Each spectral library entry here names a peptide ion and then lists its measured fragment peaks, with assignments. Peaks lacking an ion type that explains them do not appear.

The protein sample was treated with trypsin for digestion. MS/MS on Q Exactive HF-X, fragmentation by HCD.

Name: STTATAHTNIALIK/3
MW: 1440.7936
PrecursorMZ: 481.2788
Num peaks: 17
110.073 43 H immonium
129.104 78 y1-H2O
130.088 57 y1-NH3
147.115 99 y1
161.094 100 a2
171.079 30 b2-H2O
189.090 66 b2
260.200 45 y2
272.128 19 b3-H2O
446.279 20 y8-H2O²⁺
455.286 35 y8²⁺
490.803 17 y9²⁺
541.329 36 y10²⁺
576.848 41 y11²⁺
618.367 20 y12-H2O²⁺
627.375 61 y12²⁺
772.502 37 y7
ID confidence: 0.99

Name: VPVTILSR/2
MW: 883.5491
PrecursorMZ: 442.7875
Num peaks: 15
169.136 80 a2
173.131 15 internal VT-CO
175.121 16 y1
183.115 4 internal VT-H2O
197.131 89 b2
201.126 7 internal VT
215.142 10 internal TI
296.201 25 b3
298.180 8 internal PVT
384.247 17 y7-H2O²⁺
393.253 72 y7²⁺
488.325 17 y4
589.374 100 y5
688.444 50 y6
785.498 26 y7
ID confidence: 0.99